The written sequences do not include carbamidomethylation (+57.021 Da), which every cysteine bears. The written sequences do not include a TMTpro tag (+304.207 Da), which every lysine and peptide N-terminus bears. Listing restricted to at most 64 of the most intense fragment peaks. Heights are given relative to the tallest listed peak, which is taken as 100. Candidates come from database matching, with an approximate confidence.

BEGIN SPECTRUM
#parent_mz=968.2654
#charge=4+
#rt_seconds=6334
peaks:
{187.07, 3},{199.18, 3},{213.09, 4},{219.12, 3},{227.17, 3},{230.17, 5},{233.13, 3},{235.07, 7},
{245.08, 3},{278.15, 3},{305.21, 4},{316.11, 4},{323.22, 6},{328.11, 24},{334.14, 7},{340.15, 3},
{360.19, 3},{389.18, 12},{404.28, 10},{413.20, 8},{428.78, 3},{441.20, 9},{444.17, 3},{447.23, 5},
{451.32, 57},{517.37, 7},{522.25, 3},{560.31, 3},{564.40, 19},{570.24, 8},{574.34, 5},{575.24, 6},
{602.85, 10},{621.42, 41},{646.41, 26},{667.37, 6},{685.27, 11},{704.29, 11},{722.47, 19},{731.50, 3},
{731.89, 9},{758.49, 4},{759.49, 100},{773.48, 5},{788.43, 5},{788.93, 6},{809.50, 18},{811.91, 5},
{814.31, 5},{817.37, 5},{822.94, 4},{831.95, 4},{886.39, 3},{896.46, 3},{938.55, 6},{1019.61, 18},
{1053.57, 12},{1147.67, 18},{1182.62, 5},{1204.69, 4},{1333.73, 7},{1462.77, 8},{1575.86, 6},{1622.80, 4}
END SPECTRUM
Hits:
  VLELPYQGEELSM[Oxidation]VILLPDDIEDESTGLK (99%)
Modified residues: oxidation on M13; Chemical formula: C160[13C]14H283N33[15N]4O58S; Share of listed intensity explained: 82%; Cleavages seen: 19 of 28; Neutral mass: 3869.032 Da; Order not shown by the fragments: P5-Y6, S12-L17, P18-I21
What each peak is: 187.07 (internal-GE); 199.18 (internal-IL-CO); 213.09 (internal-PD); 227.17 (internal-IL); 235.07 (internal-SM[Oxidation]); 245.08 (internal-ED); 305.21 (whole tag); 316.11 (internal-GEE); 328.11 (internal-PDD); 334.14 (internal-SM[Oxidation]V); 360.19 (internal-M[Oxidation]VI); 389.18 (internal-PYQ); 404.28 (b1); 441.20 (internal-LPDD); 444.17 (internal-QGEE); 447.23 (internal-LSM[Oxidation]V); 451.32 (y1); 517.37 (b2); 564.40 (y2); 570.24 (internal-PDDIE); 575.24 (internal-PYQGE); 621.42 (y3); 646.41 (b3); 685.27 (internal-PDDIED); 704.29 (internal-PYQGEE); 722.47 (y4); 731.50 (a4); 759.49 (b4); 809.50 (y5); 811.91 (y12++); 938.55 (y6); 1019.61 (b6); 1053.57 (y7); 1147.67 (b7); 1182.62 (y8); 1204.69 (b8); 1333.73 (b9); 1462.77 (b10); 1575.86 (b11); 1622.80 (y12)

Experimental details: The material is from Homo sapiens. Peptides were produced with trypsin as the protease. Which instrument and fragmentation? Orbitrap Exploris 480 and HCD.